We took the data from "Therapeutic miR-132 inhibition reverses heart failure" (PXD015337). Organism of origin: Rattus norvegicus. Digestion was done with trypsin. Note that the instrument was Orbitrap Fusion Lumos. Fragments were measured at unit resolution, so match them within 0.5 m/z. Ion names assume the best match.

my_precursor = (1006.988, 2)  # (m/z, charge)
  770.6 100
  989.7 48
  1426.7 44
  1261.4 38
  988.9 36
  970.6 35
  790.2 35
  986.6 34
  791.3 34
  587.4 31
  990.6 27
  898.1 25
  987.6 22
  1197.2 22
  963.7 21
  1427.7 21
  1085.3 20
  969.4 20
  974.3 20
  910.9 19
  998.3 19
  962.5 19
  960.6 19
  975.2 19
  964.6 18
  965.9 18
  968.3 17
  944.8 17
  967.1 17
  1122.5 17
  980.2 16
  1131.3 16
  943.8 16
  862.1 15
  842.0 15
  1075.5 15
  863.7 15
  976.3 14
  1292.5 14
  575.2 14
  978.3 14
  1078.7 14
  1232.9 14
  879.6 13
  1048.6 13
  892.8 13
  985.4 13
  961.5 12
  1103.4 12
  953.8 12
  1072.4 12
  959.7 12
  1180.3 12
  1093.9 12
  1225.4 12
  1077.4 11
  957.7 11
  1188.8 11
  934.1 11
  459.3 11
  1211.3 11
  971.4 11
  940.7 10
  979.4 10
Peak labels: 587.4 is y5 | 770.6 is y14^2 | 986.6 is y9 | 987.6 is y9 iso1 | 998.3 is parent-H2O^2 | 1426.7 is b14 | 1427.7 is b14 iso1
Assignment: GTVTDFSGFDGRADAEVLR
Confidence in the match: strong
Not ruled out: none in contention
Mods: none | Theoretical neutral mass: 2011.9599 Da | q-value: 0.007 | From protein: Annexin A5 (Anxa5, P14668) | Taxon: Rattus norvegicus | Residues the ladder does not order: G1-D5, F6-D10, G11-D14, A15-R19